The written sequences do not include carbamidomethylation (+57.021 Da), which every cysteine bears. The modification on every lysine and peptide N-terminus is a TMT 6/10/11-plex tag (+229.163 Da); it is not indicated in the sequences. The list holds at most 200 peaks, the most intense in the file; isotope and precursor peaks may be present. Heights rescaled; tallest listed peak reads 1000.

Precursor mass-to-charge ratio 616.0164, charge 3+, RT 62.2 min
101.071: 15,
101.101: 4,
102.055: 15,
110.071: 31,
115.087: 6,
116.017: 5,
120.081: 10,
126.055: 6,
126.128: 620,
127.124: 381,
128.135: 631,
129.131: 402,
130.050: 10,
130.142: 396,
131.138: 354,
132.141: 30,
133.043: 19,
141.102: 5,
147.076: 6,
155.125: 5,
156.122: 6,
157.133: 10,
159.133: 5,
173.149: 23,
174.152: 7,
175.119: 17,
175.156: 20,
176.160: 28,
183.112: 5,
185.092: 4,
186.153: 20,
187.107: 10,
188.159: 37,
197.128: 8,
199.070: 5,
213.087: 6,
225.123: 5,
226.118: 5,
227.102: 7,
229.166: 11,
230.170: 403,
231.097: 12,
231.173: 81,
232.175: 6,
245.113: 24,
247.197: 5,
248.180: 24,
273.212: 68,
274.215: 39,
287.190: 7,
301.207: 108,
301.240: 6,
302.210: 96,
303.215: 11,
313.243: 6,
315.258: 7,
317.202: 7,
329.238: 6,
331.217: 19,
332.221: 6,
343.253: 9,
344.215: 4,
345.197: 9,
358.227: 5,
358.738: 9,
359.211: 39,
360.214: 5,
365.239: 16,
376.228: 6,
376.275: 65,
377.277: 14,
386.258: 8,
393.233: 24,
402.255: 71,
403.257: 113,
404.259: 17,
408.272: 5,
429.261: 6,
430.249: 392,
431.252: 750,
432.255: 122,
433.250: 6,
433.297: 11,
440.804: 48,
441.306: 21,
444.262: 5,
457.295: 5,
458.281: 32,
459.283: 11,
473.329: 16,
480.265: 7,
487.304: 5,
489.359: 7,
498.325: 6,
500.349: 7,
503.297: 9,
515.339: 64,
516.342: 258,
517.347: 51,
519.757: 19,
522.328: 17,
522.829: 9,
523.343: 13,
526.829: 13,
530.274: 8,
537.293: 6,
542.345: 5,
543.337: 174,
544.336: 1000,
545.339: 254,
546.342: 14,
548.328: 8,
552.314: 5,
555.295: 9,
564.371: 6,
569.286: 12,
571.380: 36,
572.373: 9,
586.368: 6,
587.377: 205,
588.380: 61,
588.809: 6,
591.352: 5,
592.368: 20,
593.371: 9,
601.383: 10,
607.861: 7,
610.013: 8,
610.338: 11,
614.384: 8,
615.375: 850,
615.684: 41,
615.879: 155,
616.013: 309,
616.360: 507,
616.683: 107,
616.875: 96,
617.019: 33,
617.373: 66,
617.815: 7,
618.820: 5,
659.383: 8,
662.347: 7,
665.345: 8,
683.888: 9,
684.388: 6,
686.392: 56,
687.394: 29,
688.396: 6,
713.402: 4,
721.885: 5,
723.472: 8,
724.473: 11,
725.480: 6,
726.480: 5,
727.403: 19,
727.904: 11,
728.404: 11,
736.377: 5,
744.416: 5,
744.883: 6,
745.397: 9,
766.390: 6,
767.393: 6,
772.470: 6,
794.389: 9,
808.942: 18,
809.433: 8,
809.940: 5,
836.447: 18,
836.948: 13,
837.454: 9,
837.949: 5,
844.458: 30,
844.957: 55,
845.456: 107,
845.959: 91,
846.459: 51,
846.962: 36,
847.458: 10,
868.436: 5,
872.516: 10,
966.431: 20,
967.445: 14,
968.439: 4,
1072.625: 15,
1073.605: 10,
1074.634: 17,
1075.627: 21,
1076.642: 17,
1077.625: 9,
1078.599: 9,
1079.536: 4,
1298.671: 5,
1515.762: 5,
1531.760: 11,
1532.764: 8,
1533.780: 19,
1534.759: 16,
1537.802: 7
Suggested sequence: YSGQEGDKFK
Chance of being right: 0.90
Not ruled out: nothing close
PTMs: only the fixed ones
Monoisotopic mass: 1845.0241 Da
Precursor mass error: +1.8 ppm
Share of listed intensity explained: 35%
Cleavages seen: 7 of 9
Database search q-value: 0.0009
Measured neutral mass: 1845.027 Da
Order taken from the database: G3-Q4, G6-D7
Labelled peaks:
mz,ion
376.275,y(1)
523.343,y(2)
440.804,y(3)²⁺
526.829,y(5)²⁺
591.352,y(6)²⁺
683.888,y(8)²⁺
727.403,y(9)²⁺
393.233,b(1)
480.265,b(2)
665.345,b(4)
794.389,b(5)
966.431,b(7)
662.347,b(8)²⁺
365.239,a(1)
766.390,a(5)
610.013,precursor-H2O³⁺
610.338,precursor-NH3³⁺
616.013,precursor³⁺
101.071,imm. Q
102.055,imm. E
120.081,imm. F
230.170,cleaved tag
126.128,reporter
127.124,reporter
128.135,reporter
129.131,reporter
130.142,reporter
131.138,reporter
132.141,reporter 13C
231.173,cleaved tag 13C
232.175,cleaved tag 13C2
377.277,y(1) 13C
441.306,y(3)²⁺ 13C
684.388,y(8)²⁺ 13C
727.904,y(9)²⁺ 13C
728.404,y(9)²⁺ 13C2

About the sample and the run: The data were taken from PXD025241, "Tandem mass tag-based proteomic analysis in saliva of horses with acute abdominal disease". Sample origin: Equus caballus. Enzyme used for proteolysis: trypsin. The instrument was Q Exactive Plus.